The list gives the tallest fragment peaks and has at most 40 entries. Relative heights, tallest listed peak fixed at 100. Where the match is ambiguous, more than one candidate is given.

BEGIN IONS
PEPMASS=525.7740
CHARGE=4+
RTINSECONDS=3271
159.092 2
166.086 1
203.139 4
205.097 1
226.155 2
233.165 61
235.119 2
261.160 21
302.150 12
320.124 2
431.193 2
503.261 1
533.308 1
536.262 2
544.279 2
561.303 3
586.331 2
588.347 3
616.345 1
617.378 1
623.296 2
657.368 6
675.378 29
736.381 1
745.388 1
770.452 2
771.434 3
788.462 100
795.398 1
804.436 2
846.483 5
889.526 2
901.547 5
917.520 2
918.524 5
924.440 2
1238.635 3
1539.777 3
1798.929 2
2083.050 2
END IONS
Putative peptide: KDGFIPKNYIEMKPHPW (confidence 90%)
Elemental formula: C100H146N24O24S
Precursor mass error: +0.3 ppm
Explained intensity: 11%
Cleavages seen: 6 of 16
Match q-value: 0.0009
Protein: Growth factor receptor-bound protein 2 (GRB2, P62993)
Protein's organism: Homo sapiens
Precursor neutral mass: 2099.067 Da
Residues whose order the peaks leave open: K1-I5, P6-I10, M12-K13, P14-H15
Labelled peaks: 159.092 Imm-W | 205.097 y1+ | 302.150 y2+ | 431.193 b4-NH3+ | 533.308 a5+ | 536.262 y4+ | 544.279 b5-NH3+ | 561.303 b5+ | 795.398 y6+ | 924.440 y7+ | 1539.777 y12+ | 1798.929 b15+
Probable co-eluting peptide: FIISRTQAL (2+), giving 203.139 y2+ | 261.160 b2+ | 588.347 y5+ | 617.378 b5+ | 675.378 y6+ | 788.462 y7+ | 846.483 b7+ | 901.547 y8+ | 917.520 b8+

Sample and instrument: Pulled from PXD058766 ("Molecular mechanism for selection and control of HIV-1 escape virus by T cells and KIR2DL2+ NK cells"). Species listed for the study: Homo sapiens and Human immunodeficiency virus 1. The sample: strain: CD4.221-C*12:02; material: B lymphoblastoid cells; treatment: HIV-1 NL4-3 PolV472A infection; genotype: virus Pol V472A mutant; time: 3 days post infection; extract: HLA class I peptides (W6/32 immunoprecipitation); fraction: even fraction pool. Enzyme field: none; sample not digested. Spectrometer: Q Exactive HF.